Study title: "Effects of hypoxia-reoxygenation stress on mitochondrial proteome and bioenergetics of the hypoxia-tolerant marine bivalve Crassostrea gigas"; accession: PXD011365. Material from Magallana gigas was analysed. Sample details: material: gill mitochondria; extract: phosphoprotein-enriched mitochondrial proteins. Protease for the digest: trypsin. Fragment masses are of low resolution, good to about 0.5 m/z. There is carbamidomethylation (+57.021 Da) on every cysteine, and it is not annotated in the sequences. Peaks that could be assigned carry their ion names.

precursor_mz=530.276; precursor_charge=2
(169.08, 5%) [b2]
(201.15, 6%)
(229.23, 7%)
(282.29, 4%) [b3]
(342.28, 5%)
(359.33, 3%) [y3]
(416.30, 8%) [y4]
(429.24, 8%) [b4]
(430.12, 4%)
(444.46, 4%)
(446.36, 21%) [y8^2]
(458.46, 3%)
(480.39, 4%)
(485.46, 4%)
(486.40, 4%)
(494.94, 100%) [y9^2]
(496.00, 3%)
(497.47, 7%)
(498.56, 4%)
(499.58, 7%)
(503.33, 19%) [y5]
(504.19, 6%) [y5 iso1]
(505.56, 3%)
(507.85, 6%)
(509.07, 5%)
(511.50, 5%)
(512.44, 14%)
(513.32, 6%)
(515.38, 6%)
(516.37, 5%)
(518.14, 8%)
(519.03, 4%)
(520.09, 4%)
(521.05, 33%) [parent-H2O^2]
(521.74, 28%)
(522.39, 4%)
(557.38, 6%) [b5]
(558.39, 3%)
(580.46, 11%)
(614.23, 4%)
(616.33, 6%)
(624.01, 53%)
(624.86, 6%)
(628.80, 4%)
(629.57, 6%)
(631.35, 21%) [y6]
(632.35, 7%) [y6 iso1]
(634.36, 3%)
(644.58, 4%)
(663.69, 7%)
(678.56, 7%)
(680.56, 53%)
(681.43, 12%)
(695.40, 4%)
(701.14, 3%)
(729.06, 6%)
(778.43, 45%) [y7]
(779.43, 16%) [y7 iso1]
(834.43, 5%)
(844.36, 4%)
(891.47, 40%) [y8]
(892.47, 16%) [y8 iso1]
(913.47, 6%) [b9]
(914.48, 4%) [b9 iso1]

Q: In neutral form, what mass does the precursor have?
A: Mass (neutral) 1058.537 Da, computed as (m/z − 1.00728) × 2.

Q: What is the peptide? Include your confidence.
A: APIFQSGPDK (almost certain, 99%)

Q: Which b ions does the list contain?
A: b2, b3, b4, b5 and b9.

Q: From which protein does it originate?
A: Palmitoyltransferase (A0A8W8L0X6), residues 242 to 251 (not unique: other genes encoding it, 4).

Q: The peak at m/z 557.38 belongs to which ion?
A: The annotation at m/z 557.38 is b5, which stands for the first 5 residues (APIFQ), charge 1+.